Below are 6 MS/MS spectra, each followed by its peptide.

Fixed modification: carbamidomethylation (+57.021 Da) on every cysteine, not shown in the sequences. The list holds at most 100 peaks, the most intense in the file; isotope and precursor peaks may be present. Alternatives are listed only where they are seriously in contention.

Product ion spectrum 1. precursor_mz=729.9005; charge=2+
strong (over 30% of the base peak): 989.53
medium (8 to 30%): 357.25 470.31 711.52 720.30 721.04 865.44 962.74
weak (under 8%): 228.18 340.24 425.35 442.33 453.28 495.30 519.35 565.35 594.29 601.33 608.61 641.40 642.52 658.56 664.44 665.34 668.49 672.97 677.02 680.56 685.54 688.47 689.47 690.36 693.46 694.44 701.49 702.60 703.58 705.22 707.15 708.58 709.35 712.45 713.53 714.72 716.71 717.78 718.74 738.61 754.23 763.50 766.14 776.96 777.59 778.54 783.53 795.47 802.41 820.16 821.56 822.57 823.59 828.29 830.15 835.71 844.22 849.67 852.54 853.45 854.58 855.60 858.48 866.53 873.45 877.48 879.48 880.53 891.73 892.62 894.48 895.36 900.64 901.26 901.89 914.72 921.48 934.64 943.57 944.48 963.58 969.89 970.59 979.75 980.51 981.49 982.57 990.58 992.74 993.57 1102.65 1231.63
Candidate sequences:
1. LNEIPEVVYNLR (prob. 99%)
Calculated monoisotopic mass: 1457.7878 Da
Explained intensity: 44%
Measured neutral mass: 1457.786 Da
Annotation: 228.18 (b2) | 340.24 (b3-NH3) | 357.25 (b3) | 442.33 (a4) | 453.28 (b4-NH3) | 470.31 (b4) | 495.30 (y8^2) | 565.35 (y4) | 664.44 (y5) | 665.34 (y5 isotope) | 721.04 (parent-H2O^2) | 795.47 (b7) | 877.48 (b8-NH3) | 894.48 (b8) | 895.36 (b8 isotope) | 989.53 (y8) | 990.58 (y8 isotope) | 1102.65 (y9) | 1231.63 (y10)

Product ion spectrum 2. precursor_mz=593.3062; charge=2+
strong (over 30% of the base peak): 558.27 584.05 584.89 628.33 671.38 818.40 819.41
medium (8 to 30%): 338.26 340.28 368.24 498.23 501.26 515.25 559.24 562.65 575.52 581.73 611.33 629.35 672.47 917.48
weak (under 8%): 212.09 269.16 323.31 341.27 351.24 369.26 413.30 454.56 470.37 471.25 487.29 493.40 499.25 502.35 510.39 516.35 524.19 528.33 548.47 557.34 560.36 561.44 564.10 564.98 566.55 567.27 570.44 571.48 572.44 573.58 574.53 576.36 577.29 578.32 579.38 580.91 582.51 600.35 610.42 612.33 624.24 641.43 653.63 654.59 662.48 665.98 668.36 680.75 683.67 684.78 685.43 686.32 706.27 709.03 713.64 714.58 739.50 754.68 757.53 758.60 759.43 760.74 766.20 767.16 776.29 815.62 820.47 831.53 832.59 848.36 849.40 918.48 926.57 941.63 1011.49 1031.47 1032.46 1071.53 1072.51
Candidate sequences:
1. GPNVFLGYYR (prob. 99%)
Calculated monoisotopic mass: 1184.5978 Da
Explained intensity: 68%
Measured neutral mass: 1184.598 Da
Annotation: 269.16 (b3) | 338.26 (y2) | 340.28 (a4) | 351.24 (b4-NH3) | 368.24 (b4) | 369.26 (b4 isotope) | 487.29 (a5) | 498.23 (b5-NH3) | 499.25 (b5-NH3 isotope) | 501.26 (y3) | 502.35 (y3 isotope) | 515.25 (b5) | 558.27 (y4) | 559.24 (y4 isotope) | 584.05 (parent-H2O^2) | 610.42 (b6-H2O) | 611.33 (b6-NH3) | 612.33 (b6-NH3 isotope) | 628.33 (b6) | 629.35 (b6 isotope) | 668.36 (b7-NH3) | 671.38 (y5) | 672.47 (y5 isotope) | 685.43 (b7) | 818.40 (y6) | 819.41 (y6 isotope) | 848.36 (b8) | 849.40 (b8 isotope) | 917.48 (y7) | 918.48 (y7 isotope) | 1011.49 (b9) | 1031.47 (y8) | 1032.46 (y8 isotope)

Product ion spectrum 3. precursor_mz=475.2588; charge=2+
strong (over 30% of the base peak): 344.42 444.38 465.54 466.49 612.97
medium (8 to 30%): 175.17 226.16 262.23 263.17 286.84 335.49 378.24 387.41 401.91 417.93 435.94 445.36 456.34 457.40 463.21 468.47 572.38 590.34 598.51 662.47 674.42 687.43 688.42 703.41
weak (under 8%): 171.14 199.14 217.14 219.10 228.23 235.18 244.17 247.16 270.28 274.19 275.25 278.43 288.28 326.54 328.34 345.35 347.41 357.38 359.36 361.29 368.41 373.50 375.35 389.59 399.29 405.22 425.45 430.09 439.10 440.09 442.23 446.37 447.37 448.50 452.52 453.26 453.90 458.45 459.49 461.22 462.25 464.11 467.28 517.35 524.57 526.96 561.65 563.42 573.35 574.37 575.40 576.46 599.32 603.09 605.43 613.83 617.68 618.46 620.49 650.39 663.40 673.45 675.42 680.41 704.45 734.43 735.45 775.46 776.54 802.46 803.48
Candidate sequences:
1. FDDKGVLR (prob. 99%)
Calculated monoisotopic mass: 948.5029 Da
Explained intensity: 45%
Measured neutral mass: 948.503 Da
Annotation: 175.17 (y1) | 235.18 (a2) | 263.17 (b2) | 270.28 (y2-H2O) | 286.84 (y5^2) | 288.28 (y2) | 344.42 (y6^2) | 378.24 (b3) | 387.41 (y3) | 401.91 (y7^2) | 444.38 (y4) | 445.36 (y4 isotope) | 466.49 (parent-H2O^2) | 572.38 (y5) | 573.35 (y5 isotope) | 662.47 (b6) | 687.43 (y6) | 688.42 (y6 isotope) | 775.46 (b7) | 776.54 (b7 isotope) | 802.46 (y7) | 803.48 (y7 isotope)

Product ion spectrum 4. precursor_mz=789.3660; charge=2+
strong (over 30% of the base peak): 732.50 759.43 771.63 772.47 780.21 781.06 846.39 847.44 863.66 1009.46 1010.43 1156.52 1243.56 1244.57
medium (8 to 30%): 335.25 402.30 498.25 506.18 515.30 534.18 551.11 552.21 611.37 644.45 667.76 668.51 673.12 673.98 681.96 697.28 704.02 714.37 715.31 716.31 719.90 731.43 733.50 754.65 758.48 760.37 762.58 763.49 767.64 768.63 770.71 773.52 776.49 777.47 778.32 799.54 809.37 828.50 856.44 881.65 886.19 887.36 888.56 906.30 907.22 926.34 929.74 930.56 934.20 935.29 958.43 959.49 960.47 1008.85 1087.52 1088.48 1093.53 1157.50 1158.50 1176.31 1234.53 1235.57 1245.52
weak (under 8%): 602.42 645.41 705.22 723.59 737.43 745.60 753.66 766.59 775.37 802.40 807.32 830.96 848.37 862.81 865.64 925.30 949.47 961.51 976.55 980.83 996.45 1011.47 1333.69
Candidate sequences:
1. NGYSFYSDELNLR (prob. 99%)
Calculated monoisotopic mass: 1576.7158 Da
Explained intensity: 41%
Measured neutral mass: 1576.717 Da
Annotation: 335.25 (b3) | 402.30 (y3) | 498.25 (y4-NH3) | 515.30 (y4) | 551.11 (b5-H2O) | 644.45 (y5) | 645.41 (y5 isotope) | 704.02 (y11^2) | 732.50 (y12^2) | 759.43 (y6) | 760.37 (y6 isotope) | 780.21 (parent-H2O^2) | 802.40 (b7-NH3) | 846.39 (y7) | 847.44 (y7 isotope) | 1009.46 (y8) | 1010.43 (y8 isotope) | 1156.52 (y9) | 1157.50 (y9 isotope) | 1243.56 (y10) | 1244.57 (y10 isotope)

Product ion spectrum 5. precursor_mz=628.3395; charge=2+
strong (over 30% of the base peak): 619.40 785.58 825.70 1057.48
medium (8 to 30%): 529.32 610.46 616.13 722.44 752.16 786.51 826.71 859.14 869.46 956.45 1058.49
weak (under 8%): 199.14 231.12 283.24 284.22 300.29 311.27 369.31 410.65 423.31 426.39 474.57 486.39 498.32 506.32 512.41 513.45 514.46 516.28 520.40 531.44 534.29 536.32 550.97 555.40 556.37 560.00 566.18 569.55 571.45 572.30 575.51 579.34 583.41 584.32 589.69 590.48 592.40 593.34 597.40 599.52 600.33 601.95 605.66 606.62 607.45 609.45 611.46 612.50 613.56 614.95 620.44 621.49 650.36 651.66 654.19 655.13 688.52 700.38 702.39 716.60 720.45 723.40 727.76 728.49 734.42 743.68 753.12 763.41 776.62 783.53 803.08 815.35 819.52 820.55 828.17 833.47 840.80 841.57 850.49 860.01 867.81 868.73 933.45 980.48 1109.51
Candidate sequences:
1. VVTSFWIFEK (prob. 99%)
Calculated monoisotopic mass: 1254.6649 Da
Explained intensity: 39%
Measured neutral mass: 1254.664 Da
Annotation: 199.14 (b2) | 300.29 (b3) | 423.31 (y3) | 516.28 (b5-H2O) | 529.32 (y8^2) | 534.29 (b5) | 536.32 (y4) | 619.40 (parent-H2O^2) | 720.45 (b6) | 722.44 (y5) | 723.40 (y5 isotope) | 833.47 (b7) | 869.46 (y6) | 956.45 (y7) | 1057.48 (y8) | 1058.49 (y8 isotope) | 1109.51 (b9)

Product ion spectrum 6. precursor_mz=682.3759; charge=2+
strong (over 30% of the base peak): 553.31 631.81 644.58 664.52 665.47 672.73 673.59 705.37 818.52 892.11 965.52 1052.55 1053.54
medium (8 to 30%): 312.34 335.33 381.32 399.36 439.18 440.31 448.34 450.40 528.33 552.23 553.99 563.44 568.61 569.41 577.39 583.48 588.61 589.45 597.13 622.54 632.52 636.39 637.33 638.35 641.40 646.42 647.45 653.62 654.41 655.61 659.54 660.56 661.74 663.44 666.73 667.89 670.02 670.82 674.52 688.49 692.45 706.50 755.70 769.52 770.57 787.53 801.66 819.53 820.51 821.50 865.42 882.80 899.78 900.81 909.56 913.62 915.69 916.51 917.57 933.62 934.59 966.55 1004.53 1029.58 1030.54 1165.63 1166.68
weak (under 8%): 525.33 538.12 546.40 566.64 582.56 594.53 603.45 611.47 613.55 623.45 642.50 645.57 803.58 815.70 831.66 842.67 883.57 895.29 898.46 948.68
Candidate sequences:
1. TPISFLQEISTK (prob. 99%)
Calculated monoisotopic mass: 1362.7395 Da
Explained intensity: 41%
Measured neutral mass: 1362.737 Da
Annotation: 312.34 (b3) | 335.33 (y3) | 381.32 (b4-H2O) | 399.36 (b4) | 448.34 (y4) | 528.33 (b5-H2O) | 546.40 (b5) | 577.39 (y5) | 583.48 (y10^2) | 631.81 (y11^2) | 641.40 (b6-H2O) | 642.50 (b6-H2O isotope) | 673.59 (parent-H2O^2) | 705.37 (y6) | 706.50 (y6 isotope) | 787.53 (b7) | 818.52 (y7) | 819.53 (y7 isotope) | 898.46 (b8-H2O) | 916.51 (b8) | 965.52 (y8) | 966.55 (y8 isotope) | 1029.58 (b9) | 1030.54 (b9 isotope) | 1052.55 (y9) | 1053.54 (y9 isotope) | 1165.63 (y10) | 1166.68 (y10 isotope)

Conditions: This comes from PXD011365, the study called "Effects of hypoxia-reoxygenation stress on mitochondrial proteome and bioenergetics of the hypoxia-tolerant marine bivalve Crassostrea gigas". Derived from Magallana gigas. Cleaved with trypsin. Expect fragment mass errors of up to 0.5 m/z.